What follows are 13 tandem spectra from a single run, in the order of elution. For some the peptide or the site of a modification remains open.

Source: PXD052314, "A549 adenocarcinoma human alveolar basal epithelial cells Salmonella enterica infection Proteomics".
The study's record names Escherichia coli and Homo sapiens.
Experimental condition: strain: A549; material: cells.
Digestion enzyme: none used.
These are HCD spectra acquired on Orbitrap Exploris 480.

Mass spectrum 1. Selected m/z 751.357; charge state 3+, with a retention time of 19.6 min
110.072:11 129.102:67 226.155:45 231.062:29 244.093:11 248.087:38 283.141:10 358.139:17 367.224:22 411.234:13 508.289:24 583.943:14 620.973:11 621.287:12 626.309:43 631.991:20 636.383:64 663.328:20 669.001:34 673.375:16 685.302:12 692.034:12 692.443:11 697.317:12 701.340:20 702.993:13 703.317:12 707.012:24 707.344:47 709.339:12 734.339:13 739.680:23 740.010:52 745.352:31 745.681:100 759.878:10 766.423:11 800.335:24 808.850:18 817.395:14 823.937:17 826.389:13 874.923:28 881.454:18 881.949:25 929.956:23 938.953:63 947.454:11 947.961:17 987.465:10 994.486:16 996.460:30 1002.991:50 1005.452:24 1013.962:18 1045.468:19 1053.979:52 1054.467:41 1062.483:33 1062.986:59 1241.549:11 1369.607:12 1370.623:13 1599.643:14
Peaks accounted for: 226.155 = b2, 231.062 = y2-17, 244.093 = DQ internal, 248.087 = y2, 283.141 = PAGG internal, 358.139 = y3-18, 367.224 = b8^2+, 411.234 = b5, 508.289 = b6, 636.383 = b7, 673.375 = b14^2+, 745.352 = precursor-18^3+, 745.681 = precursor-17^3+, 766.423 = b15^2+, 800.335 = y14-17^2+, 808.850 = y14^2+, 823.937 = b16^2+, 881.454 = b17^2+, 881.949 = b17^2+ isotope, 929.956 = b18-18^2+, 938.953 = b18^2+, 994.486 = b19-17^2+, 1002.991 = b19^2+, 1005.452 = y19-17^2+, 1013.962 = y19^2+, 1053.979 = y20-17^2+, 1062.483 = y20^2+, 1062.986 = y20^2+ isotope, 1599.643 = y14-17
Best candidate: KPAGGPKPPSGKKDWDDDQND
Chance of being right: 99%

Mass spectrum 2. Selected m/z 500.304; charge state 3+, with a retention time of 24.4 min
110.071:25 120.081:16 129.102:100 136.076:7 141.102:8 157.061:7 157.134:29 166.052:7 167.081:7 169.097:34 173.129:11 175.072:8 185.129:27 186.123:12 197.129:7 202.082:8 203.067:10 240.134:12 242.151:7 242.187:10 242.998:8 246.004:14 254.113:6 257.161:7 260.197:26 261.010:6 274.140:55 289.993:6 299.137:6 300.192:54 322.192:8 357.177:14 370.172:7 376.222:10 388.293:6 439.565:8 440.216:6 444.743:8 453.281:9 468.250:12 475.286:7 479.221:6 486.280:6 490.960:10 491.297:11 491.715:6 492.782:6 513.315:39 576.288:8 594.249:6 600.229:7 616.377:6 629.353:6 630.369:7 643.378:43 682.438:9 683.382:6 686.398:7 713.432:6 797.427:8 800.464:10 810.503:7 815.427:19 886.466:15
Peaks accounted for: 242.187 = b2, 257.161 = y5^2+, 513.315 = y5, 713.432 = y7, 800.464 = y8
Best candidate: KIVTEKSTVPVRAA
Chance of being right: 90%
Likely interfering peptide: LAGDPAVGKTA (2+), giving 185.129 = b2, 242.151 = b3, 357.177 = b4, 376.222 = y4, 475.286 = y5, 643.378 = y7, 815.427 = y9, 886.466 = y10

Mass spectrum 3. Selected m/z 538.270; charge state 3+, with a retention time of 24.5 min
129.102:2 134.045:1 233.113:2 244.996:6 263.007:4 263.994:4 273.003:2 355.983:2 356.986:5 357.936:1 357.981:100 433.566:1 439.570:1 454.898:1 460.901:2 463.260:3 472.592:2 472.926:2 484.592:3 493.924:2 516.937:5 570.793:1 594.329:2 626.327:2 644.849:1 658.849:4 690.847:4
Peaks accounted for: 134.045 = y1, 233.113 = y2, 516.937 = precursor-64^3+, 626.327 = b11^2+, 690.847 = b12^2+
Best candidate: AAVFRGRM[Oxidation]SMKEVD
Chance of being right: 30%
Other possibilities: AAVFRGRMSM[Oxidation]KEVD, probability 30%; other, probability 40%
Too few site-determining ions to place the modification firmly.

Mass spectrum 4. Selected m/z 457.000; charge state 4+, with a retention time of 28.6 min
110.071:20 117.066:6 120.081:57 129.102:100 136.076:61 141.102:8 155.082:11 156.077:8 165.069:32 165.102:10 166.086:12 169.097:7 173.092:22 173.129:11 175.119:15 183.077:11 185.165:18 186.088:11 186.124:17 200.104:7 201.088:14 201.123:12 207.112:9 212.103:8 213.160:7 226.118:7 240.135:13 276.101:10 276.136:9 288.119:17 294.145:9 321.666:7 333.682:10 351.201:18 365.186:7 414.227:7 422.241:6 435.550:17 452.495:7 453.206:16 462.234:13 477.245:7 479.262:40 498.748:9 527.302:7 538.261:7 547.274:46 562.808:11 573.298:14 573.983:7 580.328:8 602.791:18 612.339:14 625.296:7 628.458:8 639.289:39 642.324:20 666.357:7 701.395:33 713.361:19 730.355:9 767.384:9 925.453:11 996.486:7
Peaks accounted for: 110.071 = imm H, 117.066 = a2, 288.119 = y3, 333.682 = y6^2+, 351.201 = b7^2+, 452.495 = precursor-18^4+, 527.302 = y15^3+, 562.808 = y11^2+, 580.328 = b12^2+, 612.339 = y12^2+, 666.357 = y6, 701.395 = b7
Best candidate: SGTVEKVGSSVKHLKPGD
Chance of being right: 90%
Likely interfering peptide: M[Oxidation]QPASAKWYDR (3+), giving 175.119 = y1, 276.101 = b2, 639.289 = y4, 730.355 = b7, 767.384 = y5, 925.453 = y7, 996.486 = y8

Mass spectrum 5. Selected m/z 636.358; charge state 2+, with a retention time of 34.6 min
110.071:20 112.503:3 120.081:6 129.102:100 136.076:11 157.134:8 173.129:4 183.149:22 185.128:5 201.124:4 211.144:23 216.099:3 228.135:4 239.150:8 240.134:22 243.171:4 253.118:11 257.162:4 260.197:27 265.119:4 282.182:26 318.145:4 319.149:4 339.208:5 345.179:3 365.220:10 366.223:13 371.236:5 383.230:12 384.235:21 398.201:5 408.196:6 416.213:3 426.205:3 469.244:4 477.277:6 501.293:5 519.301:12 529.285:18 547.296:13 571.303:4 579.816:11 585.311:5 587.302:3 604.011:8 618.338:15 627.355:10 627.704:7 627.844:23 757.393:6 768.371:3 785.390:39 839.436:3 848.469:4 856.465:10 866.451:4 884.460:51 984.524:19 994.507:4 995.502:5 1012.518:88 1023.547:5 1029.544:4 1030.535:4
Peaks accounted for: 216.099 = b3, 243.171 = y2-17, 260.197 = y2, 585.311 = b6, 627.355 = precursor-18^2+, 627.844 = precursor-17^2+, 757.393 = a8, 768.371 = b8-17, 785.390 = b8, 856.465 = a9, 866.451 = b9-18, 884.460 = b9, 984.524 = a10, 994.507 = b10-18, 1012.518 = b10
Best candidate: GGTNVRAEVQKL
Chance of being right: 90%

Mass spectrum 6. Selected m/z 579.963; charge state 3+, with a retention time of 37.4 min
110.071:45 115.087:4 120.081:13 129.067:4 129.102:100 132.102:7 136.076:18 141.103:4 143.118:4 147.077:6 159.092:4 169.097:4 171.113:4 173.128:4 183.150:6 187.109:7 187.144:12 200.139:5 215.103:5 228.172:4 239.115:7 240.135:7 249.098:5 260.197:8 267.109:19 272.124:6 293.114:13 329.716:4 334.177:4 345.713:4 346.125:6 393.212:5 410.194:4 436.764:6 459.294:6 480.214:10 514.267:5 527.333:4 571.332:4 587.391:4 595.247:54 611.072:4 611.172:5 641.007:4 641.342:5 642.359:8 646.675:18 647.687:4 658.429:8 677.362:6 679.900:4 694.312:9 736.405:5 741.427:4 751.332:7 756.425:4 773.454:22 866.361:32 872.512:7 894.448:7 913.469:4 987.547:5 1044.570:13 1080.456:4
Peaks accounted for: 110.071 = imm H, 132.102 = y1, 187.109 = VD-28 internal, 200.139 = AK internal, 215.103 = VD internal, 239.115 = a2, 249.098 = b2-18, 260.197 = y2, 267.109 = b2, 272.124 = GVD internal, 329.716 = y6^2+, 436.764 = y8^2+, 459.294 = y4, 480.214 = b5, 514.267 = y10-17^2+, 587.391 = y5, 595.247 = b6, 658.429 = y6, 694.312 = b7, 736.405 = y15^2+, 751.332 = b8, 756.425 = y7-17, 773.454 = y7, 866.361 = b9, 872.512 = y8, 987.547 = y9, 1044.570 = y10, 1080.456 = b11
Best candidate: HEGGVDVGDVDAKAQKL
Chance of being right: 99%

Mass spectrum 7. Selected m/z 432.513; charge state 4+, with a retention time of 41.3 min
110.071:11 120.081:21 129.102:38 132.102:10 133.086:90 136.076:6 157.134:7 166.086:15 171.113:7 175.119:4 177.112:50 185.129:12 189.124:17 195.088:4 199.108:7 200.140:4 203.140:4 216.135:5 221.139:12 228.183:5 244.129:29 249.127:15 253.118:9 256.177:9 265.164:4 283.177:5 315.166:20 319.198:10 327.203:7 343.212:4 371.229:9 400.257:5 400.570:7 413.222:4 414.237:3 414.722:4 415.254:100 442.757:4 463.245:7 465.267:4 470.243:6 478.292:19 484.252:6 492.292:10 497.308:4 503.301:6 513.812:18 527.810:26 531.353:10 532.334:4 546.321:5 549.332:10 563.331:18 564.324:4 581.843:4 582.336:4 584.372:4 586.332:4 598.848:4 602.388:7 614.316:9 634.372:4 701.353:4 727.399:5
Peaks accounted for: 185.129 = y2-18, 203.140 = y2, 442.757 = b7^2+, 492.292 = b8^2+, 513.812 = y11-17^2+, 527.810 = b9^2+, 531.353 = y5, 563.331 = b10^2+, 584.372 = y6-18, 598.848 = b11^2+, 602.388 = y6
Best candidate: RNKERISVAAASKLLA
Chance of being right: 90%

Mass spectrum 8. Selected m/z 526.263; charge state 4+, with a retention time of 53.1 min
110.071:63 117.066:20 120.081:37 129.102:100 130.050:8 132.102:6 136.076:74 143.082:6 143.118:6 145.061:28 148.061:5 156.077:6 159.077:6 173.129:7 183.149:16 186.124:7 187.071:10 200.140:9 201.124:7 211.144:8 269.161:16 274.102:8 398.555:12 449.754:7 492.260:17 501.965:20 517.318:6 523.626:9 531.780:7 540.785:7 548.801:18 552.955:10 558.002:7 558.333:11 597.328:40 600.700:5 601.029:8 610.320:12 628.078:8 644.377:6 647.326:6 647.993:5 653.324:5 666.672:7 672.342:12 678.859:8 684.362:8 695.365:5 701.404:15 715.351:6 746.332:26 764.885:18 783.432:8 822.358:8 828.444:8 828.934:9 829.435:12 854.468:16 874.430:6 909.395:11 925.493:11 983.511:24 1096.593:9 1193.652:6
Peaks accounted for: 110.071 = imm H, 117.066 = a2, 132.102 = y1, 136.076 = imm Y, 145.061 = b2, 159.077 = GE-28 internal, 183.149 = PL-28 internal, 186.124 = KG internal, 187.071 = GE internal, 200.140 = AK internal, 211.144 = PL internal, 269.161 = y2, 274.102 = b3, 398.555 = y10^3+, 492.260 = y8^2+, 548.801 = y9^2+, 552.955 = y14^3+, 597.328 = y10^2+, 610.320 = y16^3+, 672.342 = y18^3+, 678.859 = y11^2+, 684.362 = y5, 746.332 = b8, 764.885 = y13^2+, 783.432 = y6, 828.934 = y14^2+, 829.435 = y14^2+ isotope, 854.468 = y7, 909.395 = b9, 983.511 = y8, 1096.593 = y9, 1193.652 = y10
Best candidate: SGETAKGDYPLEAVRMQHL
Chance of being right: 99%

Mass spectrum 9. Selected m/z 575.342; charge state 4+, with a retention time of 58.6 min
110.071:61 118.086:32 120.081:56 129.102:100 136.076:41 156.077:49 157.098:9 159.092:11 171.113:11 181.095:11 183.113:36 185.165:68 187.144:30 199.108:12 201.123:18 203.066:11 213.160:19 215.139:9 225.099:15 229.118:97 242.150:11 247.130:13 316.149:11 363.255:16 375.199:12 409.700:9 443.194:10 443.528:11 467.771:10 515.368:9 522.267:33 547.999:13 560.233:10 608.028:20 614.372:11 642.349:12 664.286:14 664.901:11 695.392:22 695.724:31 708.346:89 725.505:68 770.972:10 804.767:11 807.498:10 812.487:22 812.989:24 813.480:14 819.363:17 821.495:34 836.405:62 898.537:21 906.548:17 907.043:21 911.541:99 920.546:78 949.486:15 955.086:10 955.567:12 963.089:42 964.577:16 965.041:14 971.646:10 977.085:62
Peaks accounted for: 118.086 = y1, 136.076 = imm Y, 229.118 = y2-18, 247.130 = y2, 547.999 = b14^3+, 770.972 = b13^2+, 812.487 = b14-18^2+, 812.989 = b14-17^2+, 821.495 = b14^2+, 911.541 = b16-18^2+, 920.546 = b16^2+, 977.085 = b17^2+
Best candidate: LIVRYTRKVPQVSTPTLVEV
Chance of being right: 90%

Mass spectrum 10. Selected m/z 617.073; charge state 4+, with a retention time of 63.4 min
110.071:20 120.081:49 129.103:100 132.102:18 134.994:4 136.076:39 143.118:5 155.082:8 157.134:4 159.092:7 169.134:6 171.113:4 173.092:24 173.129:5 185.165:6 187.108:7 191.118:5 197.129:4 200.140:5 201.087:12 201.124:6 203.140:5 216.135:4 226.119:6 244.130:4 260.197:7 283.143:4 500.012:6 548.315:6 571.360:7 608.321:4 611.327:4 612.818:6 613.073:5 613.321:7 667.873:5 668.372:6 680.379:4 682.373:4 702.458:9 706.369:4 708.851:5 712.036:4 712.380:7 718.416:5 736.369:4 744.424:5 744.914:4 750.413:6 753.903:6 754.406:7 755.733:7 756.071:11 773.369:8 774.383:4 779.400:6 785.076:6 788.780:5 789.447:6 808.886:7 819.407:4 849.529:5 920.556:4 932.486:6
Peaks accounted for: 120.081 = imm F, 132.102 = y1, 136.076 = imm Y, 173.092 = a2, 201.087 = b2, 260.197 = y2, 612.818 = precursor-17^4+, 613.073 = precursor-17^4+ isotope, 613.321 = precursor-17^4+ 2nd isotope, 680.379 = y11^2+, 702.458 = y6, 708.851 = b11^2+, 744.424 = y12^2+, 755.733 = y18^3+, 756.071 = y18^3+ isotope, 773.369 = b12^2+, 808.886 = b13^2+, 849.529 = y7, 920.556 = y8
Best candidate: AEDKENYKKFYEAFSKNLKL
Chance of being right: 90%

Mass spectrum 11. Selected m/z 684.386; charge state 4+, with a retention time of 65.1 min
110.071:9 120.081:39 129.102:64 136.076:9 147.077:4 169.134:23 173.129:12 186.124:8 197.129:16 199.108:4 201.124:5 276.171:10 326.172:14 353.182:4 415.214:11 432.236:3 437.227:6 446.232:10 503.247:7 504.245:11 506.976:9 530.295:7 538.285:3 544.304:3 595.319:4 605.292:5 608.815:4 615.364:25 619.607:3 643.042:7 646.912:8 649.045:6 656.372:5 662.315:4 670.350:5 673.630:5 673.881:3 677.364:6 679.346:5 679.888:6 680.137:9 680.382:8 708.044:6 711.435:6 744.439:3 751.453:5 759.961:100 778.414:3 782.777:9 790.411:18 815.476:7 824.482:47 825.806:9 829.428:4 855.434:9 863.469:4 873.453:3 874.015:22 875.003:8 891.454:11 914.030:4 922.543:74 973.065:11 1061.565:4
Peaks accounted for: 110.071 = imm H, 120.081 = imm F, 169.134 = PV-28 internal, 186.124 = GK internal, 197.129 = PV internal, 199.108 = TP internal, 276.171 = FK internal, 326.172 = PVE internal, 437.227 = b8-18^2+, 446.232 = b8^2+, 504.245 = b4, 506.976 = y13^3+, 538.285 = b15^3+, 605.292 = b5, 608.815 = b11^2+, 615.364 = y16^3+, 646.912 = y11^2+, 649.045 = y17^3+, 662.315 = b6, 679.888 = precursor-18^4+, 680.137 = precursor-17^4+, 680.382 = precursor-17^4+ isotope, 711.435 = y12^2+, 744.439 = y20^3+, 751.453 = y13-17^2+, 759.961 = y13^2+, 782.777 = y21^3+, 790.411 = b7, 815.476 = y14-18^2+, 824.482 = y14^2+, 863.469 = a8, 873.453 = b8-18, 874.015 = y15^2+, 891.454 = b8, 914.030 = y16-17^2+, 922.543 = y16^2+, 973.065 = y17^2+
Best candidate: [Acetyl]-AFKDTGKTPVEPEVAIHRIRITLT
Chance of being right: 99%

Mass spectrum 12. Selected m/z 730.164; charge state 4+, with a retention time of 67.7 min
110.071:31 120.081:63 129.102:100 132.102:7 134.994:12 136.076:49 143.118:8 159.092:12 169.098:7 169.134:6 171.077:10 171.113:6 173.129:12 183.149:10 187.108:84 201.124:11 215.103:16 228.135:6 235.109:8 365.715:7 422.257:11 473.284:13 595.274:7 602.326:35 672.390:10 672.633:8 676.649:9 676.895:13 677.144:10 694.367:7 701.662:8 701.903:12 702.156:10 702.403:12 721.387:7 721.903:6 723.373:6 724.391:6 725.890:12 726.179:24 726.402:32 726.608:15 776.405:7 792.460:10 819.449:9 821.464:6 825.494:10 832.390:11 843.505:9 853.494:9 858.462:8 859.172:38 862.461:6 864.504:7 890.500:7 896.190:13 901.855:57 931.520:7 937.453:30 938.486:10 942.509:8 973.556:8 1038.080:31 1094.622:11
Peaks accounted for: 120.081 = imm F, 132.102 = y1, 136.076 = imm Y, 143.118 = VA-28 internal, 171.113 = VA internal, 173.129 = TV-28 internal, 187.108 = a2, 201.124 = TV internal, 215.103 = b2, 228.135 = VQ internal, 365.715 = y6^2+, 422.257 = y7^2+, 473.284 = y4, 602.326 = y5, 792.460 = y19^3+, 825.494 = y20^3+, 843.505 = y7, 859.172 = y21^3+, 901.855 = y22^3+, 973.556 = b16^2+, 1038.080 = b17^2+, 1094.622 = b18^2+
Best candidate: DVQTVAQRLKFRLNLYELKEGRQI
Chance of being right: 90%

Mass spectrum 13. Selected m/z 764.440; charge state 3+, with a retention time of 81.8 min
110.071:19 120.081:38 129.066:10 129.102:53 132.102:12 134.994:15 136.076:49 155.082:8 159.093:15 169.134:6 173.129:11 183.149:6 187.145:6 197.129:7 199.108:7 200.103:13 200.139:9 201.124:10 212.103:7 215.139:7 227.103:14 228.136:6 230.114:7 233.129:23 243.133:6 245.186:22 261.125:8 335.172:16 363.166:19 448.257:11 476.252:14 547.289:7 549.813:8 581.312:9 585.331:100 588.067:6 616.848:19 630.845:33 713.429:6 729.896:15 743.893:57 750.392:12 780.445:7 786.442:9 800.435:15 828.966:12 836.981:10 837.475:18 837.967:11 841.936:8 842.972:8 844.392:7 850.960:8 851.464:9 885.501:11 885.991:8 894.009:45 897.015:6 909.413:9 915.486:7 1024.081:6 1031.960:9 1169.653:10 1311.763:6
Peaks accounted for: 129.066 = b2, 132.102 = y1, 136.076 = imm Y, 200.103 = b3, 245.186 = y2, 335.172 = a4, 363.166 = b4, 448.257 = a5, 476.252 = b5, 547.289 = b6, 780.445 = b15^2+, 836.981 = b16^2+, 837.475 = b16^2+ isotope, 885.501 = b17-17^2+, 894.009 = b17^2+
Best candidate: AGAYIASQTVKKVIEINPYLL
Chance of being right: 99%